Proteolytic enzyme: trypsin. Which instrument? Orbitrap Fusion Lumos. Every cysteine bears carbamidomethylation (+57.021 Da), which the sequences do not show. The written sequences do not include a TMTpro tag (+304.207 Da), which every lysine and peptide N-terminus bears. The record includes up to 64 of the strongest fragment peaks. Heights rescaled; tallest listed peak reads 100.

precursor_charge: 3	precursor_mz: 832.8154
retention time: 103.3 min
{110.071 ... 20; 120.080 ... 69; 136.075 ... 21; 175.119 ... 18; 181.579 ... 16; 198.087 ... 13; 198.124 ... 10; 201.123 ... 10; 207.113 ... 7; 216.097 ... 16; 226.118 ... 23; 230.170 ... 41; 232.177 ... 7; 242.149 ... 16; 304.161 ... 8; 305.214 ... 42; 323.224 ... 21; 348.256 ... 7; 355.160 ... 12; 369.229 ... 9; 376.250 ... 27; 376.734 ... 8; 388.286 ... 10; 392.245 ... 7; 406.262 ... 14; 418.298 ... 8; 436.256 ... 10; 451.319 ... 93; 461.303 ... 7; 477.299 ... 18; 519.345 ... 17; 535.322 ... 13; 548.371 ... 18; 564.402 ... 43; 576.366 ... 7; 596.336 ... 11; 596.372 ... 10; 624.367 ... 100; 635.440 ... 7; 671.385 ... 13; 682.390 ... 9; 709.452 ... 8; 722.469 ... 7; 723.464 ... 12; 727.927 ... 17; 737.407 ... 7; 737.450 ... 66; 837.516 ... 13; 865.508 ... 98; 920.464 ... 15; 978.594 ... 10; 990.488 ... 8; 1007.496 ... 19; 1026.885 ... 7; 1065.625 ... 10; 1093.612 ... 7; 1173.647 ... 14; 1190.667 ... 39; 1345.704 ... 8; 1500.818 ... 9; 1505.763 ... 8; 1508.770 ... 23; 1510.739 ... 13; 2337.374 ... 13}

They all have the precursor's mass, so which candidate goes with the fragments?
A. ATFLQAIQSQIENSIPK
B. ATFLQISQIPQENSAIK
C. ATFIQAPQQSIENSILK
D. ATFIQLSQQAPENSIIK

ATFLQISQIPQENSAIK (B).

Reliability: confident
Assignments: immonium F at 120.080, int. SQ-H2O at 198.087, int. PQ-CO at 198.124, int. IS at 201.123, int. SQ at 216.097, int. PQ at 226.118, int. LQ at 242.149, whole tag at 305.214, a1+ at 348.256, int. PQE at 355.160, b1+ at 376.250, y1+ at 451.319, b2+ at 477.299, y2+ at 564.402, a3+ at 596.372, b3+ at 624.367, y3+ at 635.440, a4+ at 709.452, y4+ at 722.469, b4+ at 737.450, a5+ at 837.516, b5+ at 865.508, b6+ at 978.594, b7+ at 1065.625, y7+ at 1093.612, y8-NH3+ at 1173.647, y8+ at 1190.667